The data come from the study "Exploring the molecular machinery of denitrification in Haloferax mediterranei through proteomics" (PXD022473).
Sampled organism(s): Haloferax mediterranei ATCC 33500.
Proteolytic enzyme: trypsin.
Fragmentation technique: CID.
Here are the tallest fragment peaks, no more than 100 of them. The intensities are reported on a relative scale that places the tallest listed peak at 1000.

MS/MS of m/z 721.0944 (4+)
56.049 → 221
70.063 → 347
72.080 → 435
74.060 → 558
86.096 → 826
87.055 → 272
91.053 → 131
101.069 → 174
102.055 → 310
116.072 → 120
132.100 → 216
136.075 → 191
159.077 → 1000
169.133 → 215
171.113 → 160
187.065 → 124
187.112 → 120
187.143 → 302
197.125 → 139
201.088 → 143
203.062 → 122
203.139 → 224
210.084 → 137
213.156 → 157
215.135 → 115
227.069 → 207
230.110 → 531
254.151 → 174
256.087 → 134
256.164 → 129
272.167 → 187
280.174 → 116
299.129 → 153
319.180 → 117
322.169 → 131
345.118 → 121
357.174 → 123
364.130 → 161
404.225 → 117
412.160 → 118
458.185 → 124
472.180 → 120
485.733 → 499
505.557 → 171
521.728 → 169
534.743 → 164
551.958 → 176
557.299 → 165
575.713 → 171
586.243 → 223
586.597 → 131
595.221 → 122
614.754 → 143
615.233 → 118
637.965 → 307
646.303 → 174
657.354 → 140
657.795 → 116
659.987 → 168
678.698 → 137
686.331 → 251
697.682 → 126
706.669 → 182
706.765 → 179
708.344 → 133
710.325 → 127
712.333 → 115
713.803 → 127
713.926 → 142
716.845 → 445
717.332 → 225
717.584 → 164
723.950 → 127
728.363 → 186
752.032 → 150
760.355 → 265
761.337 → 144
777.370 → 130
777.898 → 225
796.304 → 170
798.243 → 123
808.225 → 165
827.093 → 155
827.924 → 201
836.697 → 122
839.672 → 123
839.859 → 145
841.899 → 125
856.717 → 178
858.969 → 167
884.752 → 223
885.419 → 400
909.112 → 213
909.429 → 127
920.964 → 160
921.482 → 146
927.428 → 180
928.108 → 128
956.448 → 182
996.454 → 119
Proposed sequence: TGASSSATELVEGVVLDKEPINENMPR plus a calcium ion in place of two protons (+37.947 Da), site not determined (30%); or none of these (70%)
Neutral mass: 2880.348 Da
Ions assigned: 70.063 [imm. P], 72.080 [imm. V], 74.060 [a1], 86.096 [imm. L/I], 87.055 [imm. N], 102.055 [imm. E], 159.077 [b2], 230.110 [b3], 256.164 [internal-GVV], 272.167 [y2], 357.174 [internal-INE], 485.733 [y8^2], 551.958 [y14^3], 646.303 [y5], 716.845 [parent-NH3^4], 728.363 [y12^2], 760.355 [y6], 777.898 [y13^2], 884.752 [y24^3], 927.428 [y26^3], 956.448 [b19^2], 996.454 [b20-NH3^2]